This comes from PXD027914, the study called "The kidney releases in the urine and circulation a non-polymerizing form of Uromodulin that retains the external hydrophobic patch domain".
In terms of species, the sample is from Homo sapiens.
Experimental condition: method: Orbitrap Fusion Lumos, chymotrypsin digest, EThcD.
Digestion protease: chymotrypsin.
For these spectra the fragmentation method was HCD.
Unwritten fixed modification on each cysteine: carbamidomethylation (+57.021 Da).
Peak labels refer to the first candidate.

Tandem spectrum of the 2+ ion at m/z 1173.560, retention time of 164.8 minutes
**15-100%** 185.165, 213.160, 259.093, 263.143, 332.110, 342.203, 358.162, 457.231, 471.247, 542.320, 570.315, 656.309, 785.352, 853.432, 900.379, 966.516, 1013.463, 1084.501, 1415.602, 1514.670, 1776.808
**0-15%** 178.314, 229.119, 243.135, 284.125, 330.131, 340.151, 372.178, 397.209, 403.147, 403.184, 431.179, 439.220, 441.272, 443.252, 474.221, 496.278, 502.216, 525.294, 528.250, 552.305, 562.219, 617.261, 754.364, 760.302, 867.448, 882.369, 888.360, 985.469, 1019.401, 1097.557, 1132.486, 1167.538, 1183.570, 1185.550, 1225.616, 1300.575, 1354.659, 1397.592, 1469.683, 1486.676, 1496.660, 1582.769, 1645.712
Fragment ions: a_2 185.165, b_2 213.160, y_2 263.143, PGE internal 284.125, DDV internal 330.131, TDD internal 332.110, EEV-H2O internal 340.151, b_3 342.203, EEV internal 358.162, IEE internal 372.178, PGEL internal 397.209, ATDD internal 403.147, TDDV internal 431.179, a_4 443.252, b_4 471.247, PGELM internal 528.250, a_5 542.320, b_5-H2O 552.305, b_5 570.315, PGELMQ internal 656.309, b_8 853.432, b_9 966.516, b_10 1097.557, b_11 1225.616, b_12 1354.659, b_13 1469.683, b_14 1582.769, y_16 1776.808
Match: VIEEVPGELMQEDLATDDVML
Assignment confidence: high, 99%
Elemental formula: C100H164N22O38S2
Calculated monoisotopic mass: 2345.1018 Da
Bond coverage: 12 of 20
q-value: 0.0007
Observed mass: 2345.105 Da